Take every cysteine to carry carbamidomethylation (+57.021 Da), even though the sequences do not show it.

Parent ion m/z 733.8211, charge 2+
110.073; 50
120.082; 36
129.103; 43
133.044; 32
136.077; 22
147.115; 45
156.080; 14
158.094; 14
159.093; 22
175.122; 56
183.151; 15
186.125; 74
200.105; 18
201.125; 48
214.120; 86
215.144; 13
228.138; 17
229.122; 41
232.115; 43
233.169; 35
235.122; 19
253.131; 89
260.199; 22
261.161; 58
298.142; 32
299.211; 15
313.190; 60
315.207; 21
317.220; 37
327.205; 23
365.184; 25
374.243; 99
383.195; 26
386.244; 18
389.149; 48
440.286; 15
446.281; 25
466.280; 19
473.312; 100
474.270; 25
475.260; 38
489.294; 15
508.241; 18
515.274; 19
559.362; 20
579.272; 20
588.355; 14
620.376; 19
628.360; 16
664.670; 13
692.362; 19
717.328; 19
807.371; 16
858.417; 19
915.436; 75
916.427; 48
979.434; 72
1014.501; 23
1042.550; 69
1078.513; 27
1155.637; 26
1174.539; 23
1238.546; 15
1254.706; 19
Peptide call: VECVGDDIAWM(ox)R
Estimated probability: 99%
Explained intensity: 23%
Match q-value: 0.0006
Source protein: Phosphoenolpyruvate carboxykinase [GTP], mitochondrial (PCK2, Q16822)
Residues: 323-334
Protein's organism: Homo sapiens
Precursor neutral mass: 1465.628 Da
Stretches of unproven order: V1-E2, G5-D7, W10-M11
Marked peaks: y1 = 175.122, y3 = 508.241, y4 = 579.272, y5 = 692.362, y8 = 979.434, y9 = 1078.513, y10 = 1238.546, b2 = 229.122, b3 = 389.149, y1-NH3 = 158.094, y5-CH4SO = 628.360, y7-CH4SO = 858.417, y10-CH4SO = 1174.539, a2 = 201.125, Imm-C(cam) = 133.044, Imm-W = 159.093
Probably co-isolated: NVVLPTETEVAPAK/2 at m/z 734.41, with y1 = 147.115, b2 = 214.120, b3 = 313.190, y3 = 315.207, y4 = 386.244, y10 = 1042.550, y11 = 1155.637, y12 = 1254.706

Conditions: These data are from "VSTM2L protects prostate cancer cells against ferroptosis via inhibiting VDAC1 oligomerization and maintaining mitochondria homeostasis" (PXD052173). The biological material was derived from Homo sapiens. Sample conditions: strain: LNCaP; material: cells; health: prostate cancer; genotype: overexpression of 3xFlag-VSTM2L; treatment: anti-Flag pull-down of VSTM2L; extract: anti-Flag immunoprecipitate, gel bands. Proteins were proteolysed with trypsin. MS instrument: Q Exactive HF | fragmentation: HCD.